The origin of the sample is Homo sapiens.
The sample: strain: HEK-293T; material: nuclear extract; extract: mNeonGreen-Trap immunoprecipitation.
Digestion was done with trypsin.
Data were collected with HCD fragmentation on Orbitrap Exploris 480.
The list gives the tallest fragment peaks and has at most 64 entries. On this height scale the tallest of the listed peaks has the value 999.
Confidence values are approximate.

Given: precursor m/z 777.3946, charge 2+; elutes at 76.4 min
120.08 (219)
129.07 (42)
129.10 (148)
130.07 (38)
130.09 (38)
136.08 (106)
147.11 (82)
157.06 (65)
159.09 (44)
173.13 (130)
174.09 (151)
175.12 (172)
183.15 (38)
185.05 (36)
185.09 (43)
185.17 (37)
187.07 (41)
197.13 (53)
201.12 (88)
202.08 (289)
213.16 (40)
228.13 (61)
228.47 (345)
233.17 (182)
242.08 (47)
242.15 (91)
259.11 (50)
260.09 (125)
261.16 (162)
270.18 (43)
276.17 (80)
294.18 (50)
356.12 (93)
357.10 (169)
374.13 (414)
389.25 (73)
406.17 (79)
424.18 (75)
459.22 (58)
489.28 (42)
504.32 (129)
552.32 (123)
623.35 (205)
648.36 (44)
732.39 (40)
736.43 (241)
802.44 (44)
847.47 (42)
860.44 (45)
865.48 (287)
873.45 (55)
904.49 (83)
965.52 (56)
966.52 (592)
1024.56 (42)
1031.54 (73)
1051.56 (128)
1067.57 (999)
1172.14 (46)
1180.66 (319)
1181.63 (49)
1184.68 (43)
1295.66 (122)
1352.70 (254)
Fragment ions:
ion	m/z
y1	175.12
y2	276.17
y3	389.25
y4	552.32
y5	623.35
y6	736.43
y7	865.48
y8	966.52
y9	1067.57
y10	1180.66
y11	1295.66
y12	1352.70
b2	202.08
b3	259.11
b4	374.13
y7-H2O	847.47
b2-NH3	185.05
b3-NH3	242.08
b4-H2O	356.12
b4-NH3	357.10
a2	174.09
SGD internal	260.09
immonium Y	136.08
Peptide matches:
* NSGDITTELAYLTR, probability 99%
Mods: none | Molecular formula: C66H108N18O25 | Protein match: Leukocyte receptor cluster member 8 (LENG8, Q96PV6) | Position in protein: 675-688 | Organism: Homo sapiens | Observed mass: 1552.775 Da | Residues the ladder does not order: N1-S2